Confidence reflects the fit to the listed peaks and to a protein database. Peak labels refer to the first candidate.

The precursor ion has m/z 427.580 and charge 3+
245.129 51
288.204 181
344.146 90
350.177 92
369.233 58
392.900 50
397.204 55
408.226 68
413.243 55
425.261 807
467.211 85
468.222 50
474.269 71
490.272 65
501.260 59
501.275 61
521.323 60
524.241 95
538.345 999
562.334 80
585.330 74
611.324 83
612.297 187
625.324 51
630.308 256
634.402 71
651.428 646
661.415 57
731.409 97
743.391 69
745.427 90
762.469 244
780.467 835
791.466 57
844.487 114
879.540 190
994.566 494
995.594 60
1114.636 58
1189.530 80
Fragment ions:
288.20,y2
425.26,y3
538.35,y4
651.43,y5
780.47,y6
879.54,y7
994.57,y8
501.26,b4
630.31,b5
743.39,b6
521.32,y4-NH3
634.40,y5-NH3
612.30,b5-H2O
344.15,internal-DVE
Proposed sequence: [Carbamidomethyl]-TKDVEILHLR
Conf.: about even, 60%
Competing matches: TK[Carbamidomethyl]DVEILHLR (less likely, 15%)
Measured neutral mass: 1279.718 Da

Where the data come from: The biological material was derived from Mus musculus. Experimental condition: material: bone marrow myeloma cells; treatment: immunoprecipitation with anti-YBX1 antibody; extract: YBX1 immunoprecipitate, in-gel trypsin digest. Proteolysis was carried out with trypsin. Measured on Q Exactive HF (CID).